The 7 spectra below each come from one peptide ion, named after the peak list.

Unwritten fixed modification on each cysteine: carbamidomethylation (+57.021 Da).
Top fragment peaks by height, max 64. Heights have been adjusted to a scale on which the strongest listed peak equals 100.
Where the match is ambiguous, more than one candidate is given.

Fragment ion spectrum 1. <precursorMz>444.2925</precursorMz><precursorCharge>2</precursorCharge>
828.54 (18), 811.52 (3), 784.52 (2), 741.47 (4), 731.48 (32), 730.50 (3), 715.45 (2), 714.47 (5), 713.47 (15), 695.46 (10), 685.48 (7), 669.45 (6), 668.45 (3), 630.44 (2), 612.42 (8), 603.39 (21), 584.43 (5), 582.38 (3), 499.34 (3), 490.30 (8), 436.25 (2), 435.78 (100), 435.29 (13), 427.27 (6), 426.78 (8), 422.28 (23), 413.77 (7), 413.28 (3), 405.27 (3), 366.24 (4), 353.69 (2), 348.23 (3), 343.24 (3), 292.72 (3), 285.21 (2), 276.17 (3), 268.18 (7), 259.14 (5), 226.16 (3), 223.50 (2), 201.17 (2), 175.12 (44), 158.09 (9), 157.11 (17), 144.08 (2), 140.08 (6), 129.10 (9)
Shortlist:
#1 RKLTLTR (confidence 0.99)
PTMs: none; Formula: C38H74N14O10; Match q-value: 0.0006; Order not shown by the fragments: none
Labelled peaks: [(435.78, "p-NH3^2+"), (175.12, "y1"), (731.48, "y6"), (603.39, "y5"), (157.11, "y1-H2O"), (713.47, "b6"), (435.29, "p-H2O^2+"), (695.46, "b6-H2O"), (158.09, "y1-NH3"), (612.42, "b5"), (490.30, "y4"), (685.48, "a6"), (268.18, "b2-NH3"), (259.14, "y2-NH3"), (584.43, "a5"), (366.24, "y6^2+"), (499.34, "b4"), (276.17, "y2"), (348.23, "b6-H2O^2+"), (285.21, "b2")]

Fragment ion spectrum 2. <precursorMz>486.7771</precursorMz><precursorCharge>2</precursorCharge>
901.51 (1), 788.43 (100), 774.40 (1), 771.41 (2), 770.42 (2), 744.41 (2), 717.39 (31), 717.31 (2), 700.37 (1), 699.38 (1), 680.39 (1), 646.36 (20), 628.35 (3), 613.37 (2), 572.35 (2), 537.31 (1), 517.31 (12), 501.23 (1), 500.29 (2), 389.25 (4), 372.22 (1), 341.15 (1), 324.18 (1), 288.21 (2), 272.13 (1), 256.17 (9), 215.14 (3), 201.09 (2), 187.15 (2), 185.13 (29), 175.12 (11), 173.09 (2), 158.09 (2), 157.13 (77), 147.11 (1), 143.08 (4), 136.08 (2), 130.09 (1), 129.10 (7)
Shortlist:
#1 AIAAEQTLR (confidence 0.99)
PTMs: none; Formula: C41H73N13O14; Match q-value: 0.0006; Order not shown by the fragments: none
Labelled peaks: [(788.43, "y7"), (157.13, "a2"), (717.39, "y6"), (185.13, "b2"), (646.36, "y5"), (517.31, "y4"), (175.12, "y1"), (256.17, "b3"), (389.25, "y3"), (143.08, "int. AA"), (628.35, "y5-H2O"), (215.14, "int. TL"), (288.21, "y2"), (187.15, "int. TL-CO"), (201.09, "int. AE"), (771.41, "y7-NH3"), (500.29, "y4-NH3"), (173.09, "int. AE-CO"), (158.09, "y1-NH3"), (770.42, "y7-H2O"), (272.13, "int. AAE"), (901.51, "y8"), (699.38, "y6-H2O"), (700.37, "y6-NH3"), (372.22, "y3-NH3")]

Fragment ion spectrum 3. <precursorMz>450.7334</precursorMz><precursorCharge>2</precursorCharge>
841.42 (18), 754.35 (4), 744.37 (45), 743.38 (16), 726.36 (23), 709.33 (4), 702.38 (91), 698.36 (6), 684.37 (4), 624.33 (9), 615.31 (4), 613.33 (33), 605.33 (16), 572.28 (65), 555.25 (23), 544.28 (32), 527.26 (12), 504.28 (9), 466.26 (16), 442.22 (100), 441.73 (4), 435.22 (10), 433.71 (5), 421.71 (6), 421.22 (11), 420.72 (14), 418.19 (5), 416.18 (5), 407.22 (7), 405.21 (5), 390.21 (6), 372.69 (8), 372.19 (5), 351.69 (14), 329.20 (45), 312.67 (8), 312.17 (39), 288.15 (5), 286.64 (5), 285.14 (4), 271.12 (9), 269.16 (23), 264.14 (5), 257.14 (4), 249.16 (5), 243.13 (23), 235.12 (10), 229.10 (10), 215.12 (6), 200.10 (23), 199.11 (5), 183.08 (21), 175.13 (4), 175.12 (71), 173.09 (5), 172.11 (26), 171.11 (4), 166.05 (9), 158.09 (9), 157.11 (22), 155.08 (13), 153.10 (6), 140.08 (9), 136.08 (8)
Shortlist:
#1 RMFHPGR (confidence 0.99)
PTMs: none; Formula: C39H61N15O8S; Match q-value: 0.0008; Order not shown by the fragments: P5-G6
Labelled peaks: [(442.22, "p-NH3^2+"), (175.12, "y1"), (572.28, "b4"), (744.37, "y6"), (329.20, "y3"), (312.17, "y3-NH3"), (613.33, "y5"), (544.28, "a4"), (555.25, "b4-NH3"), (726.36, "b6"), (157.11, "y1-H2O"), (466.26, "y4"), (155.08, "int. PG"), (235.12, "int. HP"), (435.22, "b3"), (158.09, "y1-NH3"), (271.12, "b2-NH3"), (372.69, "y6^2+"), (407.22, "a3"), (215.12, "y2-NH3"), (698.36, "a6"), (418.19, "b3-NH3"), (286.64, "b4^2+"), (288.15, "b2"), (416.18, "int. MFH"), (257.14, "int. FH-CO"), (709.33, "b6-NH3"), (285.14, "int. FH"), (441.73, "p-H2O^2+")]

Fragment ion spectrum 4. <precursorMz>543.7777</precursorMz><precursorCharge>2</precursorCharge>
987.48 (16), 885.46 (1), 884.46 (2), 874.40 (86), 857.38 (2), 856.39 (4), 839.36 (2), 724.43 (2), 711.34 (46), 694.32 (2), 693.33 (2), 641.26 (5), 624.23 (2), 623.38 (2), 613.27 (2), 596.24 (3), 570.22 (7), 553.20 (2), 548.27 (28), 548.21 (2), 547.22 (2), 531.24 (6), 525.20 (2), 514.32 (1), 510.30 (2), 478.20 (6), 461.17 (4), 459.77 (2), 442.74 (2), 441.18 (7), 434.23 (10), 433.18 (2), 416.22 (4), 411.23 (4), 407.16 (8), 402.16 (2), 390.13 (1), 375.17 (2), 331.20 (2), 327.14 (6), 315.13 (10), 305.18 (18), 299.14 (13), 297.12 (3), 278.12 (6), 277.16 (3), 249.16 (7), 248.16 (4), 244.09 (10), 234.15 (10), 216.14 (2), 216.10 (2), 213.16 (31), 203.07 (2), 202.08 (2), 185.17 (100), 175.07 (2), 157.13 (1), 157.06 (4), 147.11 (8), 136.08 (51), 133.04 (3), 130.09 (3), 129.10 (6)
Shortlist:
#1 VLYYNEASK (confidence 0.99)
PTMs: none; Formula: C50H75N11O16; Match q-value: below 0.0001; Order not shown by the fragments: none
Labelled peaks: [(185.17, "a2"), (874.40, "y7"), (136.08, "immonium Y"), (711.34, "y6"), (213.16, "b2"), (548.27, "y5"), (305.18, "y3"), (987.48, "y8"), (299.14, "int. YY-CO"), (244.09, "int. NE"), (434.23, "y4"), (234.15, "y2"), (315.13, "int. NEA"), (147.11, "y1"), (407.16, "int. YNE"), (570.22, "int. YYNE"), (249.16, "int. LY-CO"), (441.18, "int. YYN"), (478.20, "int. YNEA"), (129.10, "y1-H2O"), (327.14, "int. YY"), (531.24, "y5-NH3"), (278.12, "int. YN"), (416.22, "y4-H2O"), (856.39, "y7-H2O"), (297.12, "int. NEA-H2O"), (277.16, "int. LY"), (130.09, "y1-NH3"), (216.14, "y2-H2O"), (402.16, "int. NEAS"), (693.33, "y6-H2O"), (216.10, "int. NE-CO")]

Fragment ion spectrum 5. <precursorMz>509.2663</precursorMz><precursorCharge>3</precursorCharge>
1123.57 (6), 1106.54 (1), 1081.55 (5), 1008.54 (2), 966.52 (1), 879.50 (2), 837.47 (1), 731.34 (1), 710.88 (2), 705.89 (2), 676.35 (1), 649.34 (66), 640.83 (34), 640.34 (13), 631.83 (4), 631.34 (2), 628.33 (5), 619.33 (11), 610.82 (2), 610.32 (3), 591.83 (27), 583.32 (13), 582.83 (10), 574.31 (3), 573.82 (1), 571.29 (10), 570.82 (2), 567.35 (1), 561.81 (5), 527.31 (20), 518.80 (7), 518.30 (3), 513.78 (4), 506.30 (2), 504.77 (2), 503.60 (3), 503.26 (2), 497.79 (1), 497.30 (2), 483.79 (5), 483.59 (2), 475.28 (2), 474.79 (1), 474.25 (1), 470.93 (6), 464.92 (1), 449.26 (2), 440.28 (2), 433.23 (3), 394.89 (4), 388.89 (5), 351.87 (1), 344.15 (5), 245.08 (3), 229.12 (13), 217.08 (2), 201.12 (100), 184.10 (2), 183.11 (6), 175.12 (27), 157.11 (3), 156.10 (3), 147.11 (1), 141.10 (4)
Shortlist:
#1 DLDESSGVRHVRR (confidence 0.99)
PTMs: none; Formula: C61H104N24O22; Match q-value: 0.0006; Order not shown by the fragments: G7-R9, H10-R12
Labelled peaks: [(201.12, "a2"), (649.34, "y11^2+"), (640.83, "y11-NH3^2+"), (175.12, "y1"), (591.83, "y10^2+"), (527.31, "y9^2+"), (583.32, "y10-NH3^2+"), (229.12, "b2"), (640.34, "y11-H2O^2+"), (582.83, "y10-H2O^2+"), (518.80, "y9-NH3^2+"), (470.93, "y12^3+"), (483.79, "y8^2+"), (344.15, "b3"), (394.89, "y10^3+"), (157.11, "y1-H2O"), (518.30, "y9-H2O^2+"), (245.08, "int. DE"), (433.23, "y11^3+"), (503.60, "p-NH3^3+"), (503.26, "p-H2O^3+"), (475.28, "y8-NH3^2+"), (217.08, "int. ES"), (440.28, "y7^2+"), (705.89, "y12^2+"), (567.35, "y4"), (474.79, "y8-H2O^2+"), (676.35, "b12^2+")]

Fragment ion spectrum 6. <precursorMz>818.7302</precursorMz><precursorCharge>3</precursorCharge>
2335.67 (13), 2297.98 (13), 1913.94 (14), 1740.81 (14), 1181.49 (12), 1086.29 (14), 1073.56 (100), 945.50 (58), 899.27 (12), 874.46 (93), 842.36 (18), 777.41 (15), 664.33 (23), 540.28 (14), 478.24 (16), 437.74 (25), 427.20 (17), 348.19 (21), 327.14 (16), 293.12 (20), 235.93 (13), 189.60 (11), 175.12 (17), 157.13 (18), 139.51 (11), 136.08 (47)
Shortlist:
#1 LAYYESDPTNNIQAPLWTMAR (confidence 0.90)
PTMs: none; Formula: C110H164N28O34S; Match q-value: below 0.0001; Order not shown by the fragments: L1-Y3, Y4-D7, P8-I12, T18-A20
Labelled peaks: [(1073.56, "y9"), (874.46, "y7"), (945.50, "y8"), (136.08, "immonium Y"), (437.74, "y7^2+"), (664.33, "y5"), (348.19, "b3"), (293.12, "int. YE"), (157.13, "a2"), (842.36, "b7"), (427.20, "int. PTNN"), (175.12, "y1"), (478.24, "y4"), (327.14, "int. YY"), (777.41, "y6"), (540.28, "int. PTNNI")]

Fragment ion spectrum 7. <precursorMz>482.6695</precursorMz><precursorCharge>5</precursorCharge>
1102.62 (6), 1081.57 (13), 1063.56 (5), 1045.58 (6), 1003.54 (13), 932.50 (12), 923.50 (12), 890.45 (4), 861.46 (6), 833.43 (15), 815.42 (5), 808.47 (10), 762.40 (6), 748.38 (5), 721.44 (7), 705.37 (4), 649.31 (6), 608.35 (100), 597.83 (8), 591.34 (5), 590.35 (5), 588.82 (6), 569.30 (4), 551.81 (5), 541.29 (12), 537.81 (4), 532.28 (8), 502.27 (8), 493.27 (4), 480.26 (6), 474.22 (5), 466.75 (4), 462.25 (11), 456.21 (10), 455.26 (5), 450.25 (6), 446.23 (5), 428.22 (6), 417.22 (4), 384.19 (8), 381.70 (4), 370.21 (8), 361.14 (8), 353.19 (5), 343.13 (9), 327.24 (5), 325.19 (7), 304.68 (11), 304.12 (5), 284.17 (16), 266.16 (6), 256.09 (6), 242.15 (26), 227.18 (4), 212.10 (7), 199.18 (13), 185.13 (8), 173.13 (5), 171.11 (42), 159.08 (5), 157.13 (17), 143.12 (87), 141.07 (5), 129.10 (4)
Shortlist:
#1 GLAIQHPGTQVLIGTDSIPNLHK (confidence 0.99)
PTMs: none; Formula: C107H177N31O32; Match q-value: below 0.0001; Order not shown by the fragments: G1-L2, I4-Q10, G14-T15, P19-L21, H22-K23
Labelled peaks: [(608.35, "y5"), (143.12, "a2"), (171.11, "b2"), (242.15, "b3"), (157.13, "int. LA-CO"), (284.17, "y2"), (1003.54, "b10"), (1081.57, "y10"), (199.18, "int. LI-CO"), (541.29, "y10^2+"), (923.50, "y8"), (462.25, "y8^2+"), (304.68, "y5^2+"), (808.47, "y7"), (502.27, "b10^2+"), (597.83, "y11^2+"), (361.14, "int. GTDS"), (185.13, "int. LA"), (532.28, "y10-H2O^2+"), (384.19, "int. PGTQ"), (721.44, "y6"), (325.19, "int. IPN"), (212.10, "int. PN"), (1102.62, "b11"), (588.82, "y11-H2O^2+"), (266.16, "y2-H2O"), (450.25, "int. AIQH"), (551.81, "b11^2+"), (141.07, "int. GT-H2O"), (159.08, "int. GT"), (1063.56, "y10-H2O"), (304.12, "int. TDS"), (129.10, "y1-H2O"), (227.18, "int. LI"), (493.27, "b10-H2O^2+")]

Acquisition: The digestion used trypsin. Fragmentation was carried out by HCD, with Orbitrap Exploris 480 as the instrument.